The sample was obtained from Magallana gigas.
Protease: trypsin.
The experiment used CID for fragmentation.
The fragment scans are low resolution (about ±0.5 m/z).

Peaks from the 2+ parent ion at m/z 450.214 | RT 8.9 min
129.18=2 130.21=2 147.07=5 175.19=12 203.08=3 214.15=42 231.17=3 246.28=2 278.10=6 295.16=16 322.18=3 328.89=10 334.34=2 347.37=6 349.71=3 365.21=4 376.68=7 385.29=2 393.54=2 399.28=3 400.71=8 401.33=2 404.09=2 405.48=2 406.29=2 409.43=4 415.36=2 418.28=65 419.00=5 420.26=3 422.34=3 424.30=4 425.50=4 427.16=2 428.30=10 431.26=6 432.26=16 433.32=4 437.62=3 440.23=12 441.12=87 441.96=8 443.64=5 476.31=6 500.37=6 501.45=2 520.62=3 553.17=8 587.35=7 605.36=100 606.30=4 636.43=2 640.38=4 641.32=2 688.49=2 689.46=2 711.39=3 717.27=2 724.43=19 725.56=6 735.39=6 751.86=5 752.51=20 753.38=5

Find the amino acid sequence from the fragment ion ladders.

Given a precursor m/z of 450.214 and a charge of 2+, the neutral mass equals 898.413 Da.

y ions, from the C-terminus, starting at water plus a proton (19.018):
y1 147.07: +128.05 = K/Q
y2 246.28: +99.21 = V
y3 347.37: +101.09 = T
y4 476.31: +128.94 = E
y5 605.36: +129.05 = E
y6 752.51: +147.15 = a mass that would fit F, or M(+15.99)
The whole peptide (MH+) lies 146.91 above the last y ion, matching F

b fragments, read from the N-terminus, starting with one proton (1.007):
b2 295.16: +294.15 = possibly F + F, or F + M(+15.99), or M + Y, or M(+15.99) + M(+15.99) (order not shown)
b3 424.30: +129.14 = E
b4 553.17: +128.87 = E
b6 753.38: +200.21 = possibly A + E, or C + P, or L/I + S, or T + V (order not shown)
(MH+ - H2O) less the final b ion: 128.03 = K/Q

The steps fix F[gap 147.15]EETV(K/Q), where a mass stands for residues that they leave open.

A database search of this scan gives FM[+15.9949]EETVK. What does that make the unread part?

M[+15.9949] weighs 147.035, for the gap of 147.15.
Its calculated mass is 898.411 Da, and the precursor gives 898.413.

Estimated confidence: near certain, 99%
Peak identities: 129.18 -> y1-H2O; 147.07 -> y1; 246.28 -> y2; 295.16 -> b2; 347.37 -> y3; 424.30 -> b3; 441.12 -> prec-H2O++; 476.31 -> y4; 553.17 -> b4; 587.35 -> y5-H2O; 605.36 -> y5; 606.30 -> y5 isotope; 752.51 -> y6; 753.38 -> b6